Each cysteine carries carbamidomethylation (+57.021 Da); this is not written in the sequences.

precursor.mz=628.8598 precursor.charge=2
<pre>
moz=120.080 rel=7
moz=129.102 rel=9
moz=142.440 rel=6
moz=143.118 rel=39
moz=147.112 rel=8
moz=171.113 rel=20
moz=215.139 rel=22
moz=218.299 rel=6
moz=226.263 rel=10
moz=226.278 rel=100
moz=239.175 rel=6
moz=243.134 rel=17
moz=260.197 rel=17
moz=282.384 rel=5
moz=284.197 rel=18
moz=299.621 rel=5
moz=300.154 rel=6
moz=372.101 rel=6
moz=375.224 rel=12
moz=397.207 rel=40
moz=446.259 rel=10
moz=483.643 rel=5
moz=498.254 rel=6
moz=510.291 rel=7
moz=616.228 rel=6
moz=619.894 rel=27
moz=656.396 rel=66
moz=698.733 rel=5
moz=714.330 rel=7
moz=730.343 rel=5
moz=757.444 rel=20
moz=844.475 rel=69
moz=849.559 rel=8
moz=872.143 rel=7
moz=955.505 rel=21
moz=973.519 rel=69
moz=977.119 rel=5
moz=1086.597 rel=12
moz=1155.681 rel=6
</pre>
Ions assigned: y1 +K (147.112), y2 +I (260.197), y3 +D (375.224), y4 +A (446.259), y6 +PL (656.396), y7 +T (757.444), y8 +S (844.475), y9 +E (973.519), y10 +I (1086.597), b2 +GL (171.113), b3 +I (284.197), y1-H2O (129.102), y9-H2O (955.505), a2 (143.118), int. IE-CO (215.139), int. IE (243.134), int. LAD (300.154), int. PLAD (397.207), int. PLADI (510.291)
Match: GLIESTPLADIK (prob. 0.99)
Precursor error: +2.1 ppm; Bonds covered: 9 of 11; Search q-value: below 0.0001; Protein's organism: Chlamydomonas reinhardtii; Neutral mass: 1255.705 Da

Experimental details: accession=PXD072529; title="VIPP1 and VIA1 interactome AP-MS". The study covers Synechocystis sp. PCC 6803 and Chlamydomonas reinhardtii. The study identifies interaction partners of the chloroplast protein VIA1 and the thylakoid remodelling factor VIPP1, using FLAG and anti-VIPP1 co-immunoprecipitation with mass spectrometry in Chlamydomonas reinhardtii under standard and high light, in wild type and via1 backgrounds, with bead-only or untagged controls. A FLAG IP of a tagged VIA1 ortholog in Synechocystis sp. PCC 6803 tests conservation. The peptides result from digestion with trypsin. Precursor fragmentation: HCD.